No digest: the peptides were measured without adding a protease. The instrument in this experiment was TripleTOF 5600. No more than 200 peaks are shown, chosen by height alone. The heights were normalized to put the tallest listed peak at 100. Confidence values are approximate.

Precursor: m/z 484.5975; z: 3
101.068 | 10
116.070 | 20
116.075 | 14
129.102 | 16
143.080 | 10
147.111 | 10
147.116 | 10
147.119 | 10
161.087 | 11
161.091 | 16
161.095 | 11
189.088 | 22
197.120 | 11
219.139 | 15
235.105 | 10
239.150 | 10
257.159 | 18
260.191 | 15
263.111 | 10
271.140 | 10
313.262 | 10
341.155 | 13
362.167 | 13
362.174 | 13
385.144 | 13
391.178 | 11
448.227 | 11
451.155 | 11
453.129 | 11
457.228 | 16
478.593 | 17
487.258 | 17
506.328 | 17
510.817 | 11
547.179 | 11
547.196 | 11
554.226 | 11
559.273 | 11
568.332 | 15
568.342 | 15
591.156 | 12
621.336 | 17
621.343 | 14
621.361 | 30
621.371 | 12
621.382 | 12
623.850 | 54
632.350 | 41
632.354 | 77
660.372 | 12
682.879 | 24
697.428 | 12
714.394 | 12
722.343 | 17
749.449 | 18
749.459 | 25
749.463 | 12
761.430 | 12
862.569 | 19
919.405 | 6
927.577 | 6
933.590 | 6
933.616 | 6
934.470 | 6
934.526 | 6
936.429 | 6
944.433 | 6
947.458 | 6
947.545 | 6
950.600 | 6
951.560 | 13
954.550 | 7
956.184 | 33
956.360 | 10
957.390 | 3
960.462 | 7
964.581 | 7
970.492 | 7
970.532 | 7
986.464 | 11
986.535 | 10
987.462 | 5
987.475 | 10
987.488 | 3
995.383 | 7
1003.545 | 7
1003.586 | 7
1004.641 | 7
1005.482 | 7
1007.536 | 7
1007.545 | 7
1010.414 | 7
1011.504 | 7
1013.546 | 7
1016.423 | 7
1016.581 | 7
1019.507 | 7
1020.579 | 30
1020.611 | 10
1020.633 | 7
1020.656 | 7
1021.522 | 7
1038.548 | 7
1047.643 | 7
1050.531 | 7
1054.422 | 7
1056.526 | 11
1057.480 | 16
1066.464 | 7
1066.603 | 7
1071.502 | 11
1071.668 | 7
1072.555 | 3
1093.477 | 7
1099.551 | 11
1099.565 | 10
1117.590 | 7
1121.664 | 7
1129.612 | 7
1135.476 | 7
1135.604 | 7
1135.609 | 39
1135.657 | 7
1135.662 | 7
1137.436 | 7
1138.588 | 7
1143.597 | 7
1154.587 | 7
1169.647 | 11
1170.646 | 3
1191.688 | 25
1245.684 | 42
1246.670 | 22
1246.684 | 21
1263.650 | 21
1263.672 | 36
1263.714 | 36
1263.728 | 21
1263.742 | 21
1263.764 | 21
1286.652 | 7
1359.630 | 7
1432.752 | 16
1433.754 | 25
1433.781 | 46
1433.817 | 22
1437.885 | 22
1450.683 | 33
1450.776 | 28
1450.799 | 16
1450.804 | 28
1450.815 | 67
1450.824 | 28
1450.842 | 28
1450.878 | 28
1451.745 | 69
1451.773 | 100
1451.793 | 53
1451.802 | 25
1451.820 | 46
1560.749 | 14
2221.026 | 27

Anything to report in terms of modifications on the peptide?
Modifications to report: none.

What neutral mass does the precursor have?
Evaluating 3 × (m/z − 1.00728) gives 1450.771 Da.

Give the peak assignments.
147.111 [y1 +K], 260.191 [y2 +L], 506.328 [y4 +FV], 621.361 [y5 +D], 749.459 [y6 +K], 862.569 [y7 +I], 933.590 [y8 +A], 1020.611 [y9 +S], 510.817 [y9^2], 1135.609 [y10 +D], 568.332 [y10^2], 1263.714 [y11 +Q], 632.350 [y11^2], 682.879 [y12^2 +T], 189.088 [b2 +ST], 1093.477 [b10], 129.102 [y1-H2O], 1003.586 [y9-NH3], 1117.590 [y10-H2O], 1245.684 [y11-H2O], 1246.670 [y11-NH3], 623.850 [y11-NH3^2], 161.091 [a2], 478.593 [p-H2O^3], 1451.773 [p], 362.174 [int. DFV], 1246.684 [y11-H2O 13C]

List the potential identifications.
STQDSAIKDFVLK
Assignment confidence: 99%

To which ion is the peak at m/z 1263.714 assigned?
The ion y11 accounts for m/z 1263.714: the last 11 residues (QDSAIKDFVLK), charge 1+.